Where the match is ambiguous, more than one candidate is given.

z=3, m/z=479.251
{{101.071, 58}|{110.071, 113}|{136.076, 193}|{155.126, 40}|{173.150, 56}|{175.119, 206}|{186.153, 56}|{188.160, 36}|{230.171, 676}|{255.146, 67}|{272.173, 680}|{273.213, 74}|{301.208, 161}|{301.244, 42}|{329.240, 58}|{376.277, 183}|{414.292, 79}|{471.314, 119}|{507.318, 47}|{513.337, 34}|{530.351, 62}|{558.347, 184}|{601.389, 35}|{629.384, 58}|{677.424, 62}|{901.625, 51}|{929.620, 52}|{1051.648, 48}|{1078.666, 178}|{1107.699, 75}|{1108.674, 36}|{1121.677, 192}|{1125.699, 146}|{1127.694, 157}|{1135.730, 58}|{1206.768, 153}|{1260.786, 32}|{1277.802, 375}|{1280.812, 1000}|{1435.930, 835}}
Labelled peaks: {"272.173": "y2", "230.171": "whole tag", "175.119": "y1", "136.076": "imm(Y)", "558.347": "b4", "301.208": "b1", "471.314": "b3", "414.292": "b2", "273.213": "a1", "255.146": "y2-NH3", "530.351": "a4", "629.384": "b5", "101.071": "imm(Q)", "601.389": "a5"}
Plausible peptides: {"[TMT6plex]-ALGSAQYEDPR": "secure, 99%"}
Modified residues: a TMT 6/10/11-plex tag on the N-terminus
Chemical formula: C59[13C]4H99N16[15N]O21
Monoisotopic mass: 1434.7306 Da
Intensity explained: 39%
Bonds covered: 7 of 10
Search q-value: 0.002
Protein match: Death-inducer obliterator 1 (DIDO1, Q9BTC0)
Organism: Homo sapiens
Observed mass: 1434.731 Da
Order not fixed by the main ion series: Q6-D9

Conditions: Species sampled: Homo sapiens. Sample details: strain: iPSC line with NKX2-1 GFP and SFTPC tdTomato reporters; material: iPSC-derived alveolar epithelial type 2 cells; genotype: doxycycline-inducible KRAS G12D in AAVS1; extract: whole proteome; tmt mix: doxycycline vs vehicle. Digestion enzyme: trypsin. Acquisition was done on Q Exactive HF-X. The peak lists were processed by MaxQuant, which moves fragments of known charge to their 1+ m/z.